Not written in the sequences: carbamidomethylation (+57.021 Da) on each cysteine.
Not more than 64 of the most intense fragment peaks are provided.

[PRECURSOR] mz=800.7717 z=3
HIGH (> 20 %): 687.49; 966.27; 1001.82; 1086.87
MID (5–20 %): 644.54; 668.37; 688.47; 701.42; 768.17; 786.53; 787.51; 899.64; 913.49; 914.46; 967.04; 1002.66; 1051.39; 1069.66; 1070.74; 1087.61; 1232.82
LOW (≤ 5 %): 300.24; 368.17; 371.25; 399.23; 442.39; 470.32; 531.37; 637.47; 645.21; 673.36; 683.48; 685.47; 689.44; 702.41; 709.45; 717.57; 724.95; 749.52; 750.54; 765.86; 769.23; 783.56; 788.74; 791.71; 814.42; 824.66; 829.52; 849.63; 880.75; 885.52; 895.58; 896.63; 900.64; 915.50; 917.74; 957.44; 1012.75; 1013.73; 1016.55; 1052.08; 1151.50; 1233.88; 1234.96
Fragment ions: 300.24 b3; 371.25 a4; 470.32 b5; 644.54 y17 3+; 724.95 y20 3+; 824.66 y15 2+; 917.74 y16 2+; 966.27 y17 2+; 1001.82 y18 2+; 1051.39 y19 2+; 1086.87 y20 2+
Putative peptide: VEAVAPWLTTDSAVYPAIVNKR 90%
Modified residues: none; Molecular formula: C110H174N28O32; Theoretical neutral mass: 2399.2849 Da; Precursor error: +3.5 ppm; Explained intensity: 49%; Bonds covered: 6 of 21; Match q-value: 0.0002; From protein: UPF0182 protein Rv3193c (Rv3193c, P9WFL3); Species: Mycobacterium tuberculosis

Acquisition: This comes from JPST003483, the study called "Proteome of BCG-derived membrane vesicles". The sample was taken from Mycobacterium tuberculosis variant bovis BCG. Sample conditions: strain: BCG; material: membrane vesicles; extract: SDS-PAGE in-gel tryptic digest. The protease used was trypsin. The measurements were made on LTQ Orbitrap Velos Pro. Fragment masses are of low resolution, good to about 0.5 m/z.